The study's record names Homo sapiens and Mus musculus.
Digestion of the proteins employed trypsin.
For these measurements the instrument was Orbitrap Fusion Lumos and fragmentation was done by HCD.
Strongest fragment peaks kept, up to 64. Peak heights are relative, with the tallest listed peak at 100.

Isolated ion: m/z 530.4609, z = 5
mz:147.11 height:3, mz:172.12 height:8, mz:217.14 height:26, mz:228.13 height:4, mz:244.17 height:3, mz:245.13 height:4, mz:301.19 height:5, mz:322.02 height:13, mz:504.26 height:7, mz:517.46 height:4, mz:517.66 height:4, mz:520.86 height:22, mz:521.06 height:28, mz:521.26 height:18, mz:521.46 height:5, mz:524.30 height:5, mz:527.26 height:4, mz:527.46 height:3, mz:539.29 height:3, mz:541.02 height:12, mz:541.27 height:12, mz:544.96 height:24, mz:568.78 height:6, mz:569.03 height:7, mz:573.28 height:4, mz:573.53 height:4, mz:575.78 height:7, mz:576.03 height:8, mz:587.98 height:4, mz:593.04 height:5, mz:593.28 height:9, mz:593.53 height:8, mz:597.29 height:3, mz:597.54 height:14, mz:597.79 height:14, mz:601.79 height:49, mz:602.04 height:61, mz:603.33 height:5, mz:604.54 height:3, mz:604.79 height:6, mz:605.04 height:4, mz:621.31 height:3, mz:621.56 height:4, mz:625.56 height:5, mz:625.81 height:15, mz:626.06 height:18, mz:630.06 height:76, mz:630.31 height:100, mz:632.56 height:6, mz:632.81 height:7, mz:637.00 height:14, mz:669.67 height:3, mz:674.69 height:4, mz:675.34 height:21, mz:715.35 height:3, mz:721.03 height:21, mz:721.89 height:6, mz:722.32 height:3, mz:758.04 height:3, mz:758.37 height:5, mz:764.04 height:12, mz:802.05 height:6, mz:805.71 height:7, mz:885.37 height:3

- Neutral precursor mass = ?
  A neutral mass of 2647.268 Da follows from (m/z − 1.00728) × 5.

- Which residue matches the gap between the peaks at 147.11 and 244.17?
  Observed difference: 97.06. Matching residue: proline (P). Residue mass: 97.05.

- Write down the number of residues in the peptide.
  It has 23 residues.

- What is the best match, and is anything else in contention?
    MLNEHDFEVRGDVVNGRNHQGPK | 99%

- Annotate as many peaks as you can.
  - a2, 217.14
- y15³⁺, 544.96
- y18³⁺, 675.34
- y19³⁺, 721.03
- y17³⁺, 637.00
- y20³⁺, 764.04
- y9²⁺, 504.26
- y21³⁺, 802.05
- y11²⁺, 603.33
- y3, 301.19
- b2, 245.13
- y16³⁺, 587.98
- y2, 244.17
- b12²⁺, 722.32
- y1, 147.11

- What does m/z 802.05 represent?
  m/z 802.05 is assigned as y21³⁺, that is, the last 21 residues (NEHDFEVRGDVVNGRNHQGPK), charge 3+.

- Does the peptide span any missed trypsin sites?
  The peptide has 2, after R10 and R17.

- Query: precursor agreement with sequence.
  Error in ppm: +0.3 (calculated m/z 530.4607).